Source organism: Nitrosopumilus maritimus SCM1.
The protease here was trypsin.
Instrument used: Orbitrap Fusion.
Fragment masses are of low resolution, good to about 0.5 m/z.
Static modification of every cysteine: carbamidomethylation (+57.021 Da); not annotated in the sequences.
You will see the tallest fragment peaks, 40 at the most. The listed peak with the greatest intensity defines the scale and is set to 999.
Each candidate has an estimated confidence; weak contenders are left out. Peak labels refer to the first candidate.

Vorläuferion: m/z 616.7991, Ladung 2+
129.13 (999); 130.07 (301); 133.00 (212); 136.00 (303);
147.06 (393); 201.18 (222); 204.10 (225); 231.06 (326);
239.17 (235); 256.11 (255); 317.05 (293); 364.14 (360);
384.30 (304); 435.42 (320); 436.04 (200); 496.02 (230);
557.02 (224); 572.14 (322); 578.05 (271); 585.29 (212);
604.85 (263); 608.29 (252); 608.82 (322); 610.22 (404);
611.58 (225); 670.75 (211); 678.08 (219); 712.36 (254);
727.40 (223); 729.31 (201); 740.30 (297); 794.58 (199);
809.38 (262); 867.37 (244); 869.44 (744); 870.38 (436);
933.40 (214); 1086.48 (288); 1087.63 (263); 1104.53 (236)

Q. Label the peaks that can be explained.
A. 129.13 -> y1-H2O | 147.06 -> y1 | 204.10 -> y2 | 239.17 -> b2-NH3 | 256.11 -> b2 | 364.14 -> y3 | 384.30 -> b3 | 435.42 -> b7++ | 712.36 -> a6 | 740.30 -> b6 | 869.44 -> b7 | 870.38 -> b7 M+1 | 1086.48 -> b9

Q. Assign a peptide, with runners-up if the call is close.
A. VRQPCVECGK (0.99)

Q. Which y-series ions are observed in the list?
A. y1, y2 and y3.

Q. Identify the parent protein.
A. Uncharacterized protein (Nmar_1031, A9A3J5), residues 51 to 60.